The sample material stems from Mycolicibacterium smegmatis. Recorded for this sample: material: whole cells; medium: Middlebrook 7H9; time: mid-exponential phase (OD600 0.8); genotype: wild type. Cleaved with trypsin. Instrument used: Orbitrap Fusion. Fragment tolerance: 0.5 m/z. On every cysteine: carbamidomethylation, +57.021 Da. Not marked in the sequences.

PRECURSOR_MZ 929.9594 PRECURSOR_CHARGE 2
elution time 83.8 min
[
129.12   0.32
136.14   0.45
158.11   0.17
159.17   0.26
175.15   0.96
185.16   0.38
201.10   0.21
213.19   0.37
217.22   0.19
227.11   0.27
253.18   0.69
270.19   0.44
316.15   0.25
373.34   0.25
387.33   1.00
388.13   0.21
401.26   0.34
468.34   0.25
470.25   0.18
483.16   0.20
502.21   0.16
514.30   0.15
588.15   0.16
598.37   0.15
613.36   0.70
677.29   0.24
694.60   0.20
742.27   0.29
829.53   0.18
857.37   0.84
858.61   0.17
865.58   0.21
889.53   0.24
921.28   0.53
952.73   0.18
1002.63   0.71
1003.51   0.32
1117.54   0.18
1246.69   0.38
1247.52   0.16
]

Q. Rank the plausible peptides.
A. LRMPDEDLSWNDLVR (secure, 99%)

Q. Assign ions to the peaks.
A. 158.11 y1-NH3+, 159.17 imm. W, 175.15 y1+, 253.18 b2-NH3+, 270.19 b2+, 373.34 a3+, 387.33 y3+, 401.26 b3+, 470.25 a4+, 502.21 y4+ or y8++, 598.37 y5-H2O+, 613.36 b5+, 742.27 b6+, 857.37 b7+, 889.53 y7+, 921.28 p-H2O++, 1002.63 y8+, 1003.51 y8+ iso1, 1117.54 y9+, 1246.69 y10+, 1247.52 y10+ iso1